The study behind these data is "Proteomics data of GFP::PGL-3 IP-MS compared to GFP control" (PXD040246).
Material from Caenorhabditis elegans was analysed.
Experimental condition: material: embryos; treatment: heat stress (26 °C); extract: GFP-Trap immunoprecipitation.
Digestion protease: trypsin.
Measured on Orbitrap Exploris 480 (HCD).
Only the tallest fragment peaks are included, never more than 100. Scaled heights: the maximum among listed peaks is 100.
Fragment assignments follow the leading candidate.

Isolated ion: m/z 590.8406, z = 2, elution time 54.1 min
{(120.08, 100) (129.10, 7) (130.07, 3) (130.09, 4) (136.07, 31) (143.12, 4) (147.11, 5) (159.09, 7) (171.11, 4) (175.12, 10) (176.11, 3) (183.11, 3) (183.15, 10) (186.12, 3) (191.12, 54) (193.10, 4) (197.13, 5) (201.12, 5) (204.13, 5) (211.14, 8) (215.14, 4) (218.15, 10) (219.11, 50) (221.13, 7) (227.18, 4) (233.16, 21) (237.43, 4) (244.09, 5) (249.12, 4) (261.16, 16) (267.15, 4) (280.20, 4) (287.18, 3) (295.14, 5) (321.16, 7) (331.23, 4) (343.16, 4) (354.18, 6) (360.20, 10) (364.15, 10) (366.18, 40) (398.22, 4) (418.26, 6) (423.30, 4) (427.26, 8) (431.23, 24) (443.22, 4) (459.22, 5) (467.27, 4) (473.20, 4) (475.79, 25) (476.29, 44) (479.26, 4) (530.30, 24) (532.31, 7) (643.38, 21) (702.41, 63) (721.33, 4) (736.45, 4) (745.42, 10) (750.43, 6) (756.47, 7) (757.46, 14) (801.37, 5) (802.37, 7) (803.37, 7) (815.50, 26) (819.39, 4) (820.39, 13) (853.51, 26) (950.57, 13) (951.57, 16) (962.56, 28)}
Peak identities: 120.08 is imm F, 129.10 is y1-H2O, 130.09 is y1-NH3, 143.12 is internal LG-CO, 147.11 is y1, 171.11 is internal LG, 191.12 is a2, 201.12 is y2-NH3, 218.15 is y2, 219.11 is b2, 227.18 is internal LL, 233.16 is internal FL-CO, 261.16 is internal FL, 267.15 is internal FF-CO, 295.14 is internal FF, 331.23 is y3, 366.18 is b3, 418.26 is y4, 479.26 is b4, 532.31 is y5, 702.41 is y7, 815.50 is y8, 962.56 is y9
Sequence: AFFLLGNSIAK
Est. probability: 99%
Mods: none
Calculated monoisotopic mass: 1179.6652 Da
Precursor mass error: +1.2 ppm
Explained intensity: 50%
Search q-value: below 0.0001
From protein: TPR_REGION domain-containing protein (ttc-37, Q9BKR2)
Protein positions: 431-441
Protein's organism: Caenorhabditis elegans
Precursor neutral mass: 1179.667 Da
Order taken from the database: A1-F2, L5-G6